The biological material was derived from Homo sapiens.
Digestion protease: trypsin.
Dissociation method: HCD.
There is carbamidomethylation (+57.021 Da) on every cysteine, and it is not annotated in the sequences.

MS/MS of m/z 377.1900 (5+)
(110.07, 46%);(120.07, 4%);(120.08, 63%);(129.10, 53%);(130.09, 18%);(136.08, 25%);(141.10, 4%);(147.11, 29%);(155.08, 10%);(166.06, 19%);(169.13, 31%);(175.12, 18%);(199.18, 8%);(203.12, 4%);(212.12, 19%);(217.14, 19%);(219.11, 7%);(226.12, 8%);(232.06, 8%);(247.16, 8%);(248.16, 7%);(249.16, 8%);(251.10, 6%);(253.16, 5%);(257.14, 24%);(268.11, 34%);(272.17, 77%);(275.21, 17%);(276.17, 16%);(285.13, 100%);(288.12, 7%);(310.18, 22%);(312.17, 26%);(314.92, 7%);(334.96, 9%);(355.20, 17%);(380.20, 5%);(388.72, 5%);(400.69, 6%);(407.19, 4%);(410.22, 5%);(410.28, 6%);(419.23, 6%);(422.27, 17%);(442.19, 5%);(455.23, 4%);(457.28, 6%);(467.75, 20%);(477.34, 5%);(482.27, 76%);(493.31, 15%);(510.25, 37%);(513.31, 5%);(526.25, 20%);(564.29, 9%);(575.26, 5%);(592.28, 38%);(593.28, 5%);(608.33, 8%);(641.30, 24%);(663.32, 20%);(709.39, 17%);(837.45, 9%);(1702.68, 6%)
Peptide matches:
* FHPDKN[+0.9840]HAPGATDAFKK (prob. 98%)
Precursor mass error: -1.8 ppm | Intensity explained: 44% | Bonds covered: 9 of 16 | Protein: DnaJ homolog subfamily B member 14 (DNAJB14, Q8TBM8) | Position in protein: 135-151 | Taxon: Homo sapiens
Assignments: 110.07 -> imm H; 120.08 -> imm F; 129.10 -> y1-H2O; 130.09 -> y1-NH3; 147.11 -> y1; 226.12 -> int. APG; 247.16 -> y4++; 257.14 -> a2; 275.21 -> y2; 285.13 -> b2; 288.12 -> int. ATD; 312.17 -> y9+++; 355.20 -> y6++; 410.22 -> y8-H2O++; 419.23 -> y8++; 422.27 -> y3; 442.19 -> int. PGATD; 467.75 -> y9++; 493.31 -> y4; 608.33 -> y5; 709.39 -> y6; 837.45 -> y8